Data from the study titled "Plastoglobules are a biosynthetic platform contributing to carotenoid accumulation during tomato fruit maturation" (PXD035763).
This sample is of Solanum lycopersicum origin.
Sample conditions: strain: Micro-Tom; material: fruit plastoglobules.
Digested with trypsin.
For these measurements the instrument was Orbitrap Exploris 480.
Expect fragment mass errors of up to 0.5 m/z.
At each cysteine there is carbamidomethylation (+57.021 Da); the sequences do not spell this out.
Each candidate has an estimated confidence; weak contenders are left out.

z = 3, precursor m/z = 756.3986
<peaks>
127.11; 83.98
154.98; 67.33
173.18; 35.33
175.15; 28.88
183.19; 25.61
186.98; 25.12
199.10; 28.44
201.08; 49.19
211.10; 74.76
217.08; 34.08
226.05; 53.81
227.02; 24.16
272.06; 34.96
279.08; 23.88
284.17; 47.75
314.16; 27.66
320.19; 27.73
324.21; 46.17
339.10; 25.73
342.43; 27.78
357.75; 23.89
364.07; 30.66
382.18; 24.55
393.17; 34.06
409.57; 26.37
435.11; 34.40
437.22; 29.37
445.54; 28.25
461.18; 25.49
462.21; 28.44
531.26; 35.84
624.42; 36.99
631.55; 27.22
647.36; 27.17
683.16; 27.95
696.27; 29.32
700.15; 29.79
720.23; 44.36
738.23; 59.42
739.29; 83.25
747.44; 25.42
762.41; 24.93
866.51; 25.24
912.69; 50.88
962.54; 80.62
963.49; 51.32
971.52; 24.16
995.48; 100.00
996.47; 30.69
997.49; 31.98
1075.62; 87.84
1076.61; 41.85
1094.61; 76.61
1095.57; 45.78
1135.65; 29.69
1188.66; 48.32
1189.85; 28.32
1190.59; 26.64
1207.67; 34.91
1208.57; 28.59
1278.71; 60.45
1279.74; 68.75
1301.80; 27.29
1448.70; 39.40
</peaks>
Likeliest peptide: GPATSIEYAVALVEELYGKEK
Match probability: 0.99
Also possible: none
PTMs: none
Elemental formula: C103H163N23O34
Theoretical neutral mass: 2266.1733 Da
Explained intensity: 29%
From protein: DJ-1/PfpI domain-containing protein (A0A3Q7HEC9)
Stretches of unproven order: G1-P2, T4-Y8, A9-V10, E15-L16, G18-K21
Labelled peaks: 461.18 is y4, 624.42 is y5, 866.51 is y7, 995.48 is y8, 1094.61 is y9, 1207.67 is y10, 1278.71 is y11, 1448.70 is y13, 154.98 is b2, 226.05 is b3, 531.26 is b11++, 1190.59 is y10-NH3, 127.11 is a2, 1095.57 is y9 iso1, 1208.57 is y10 iso1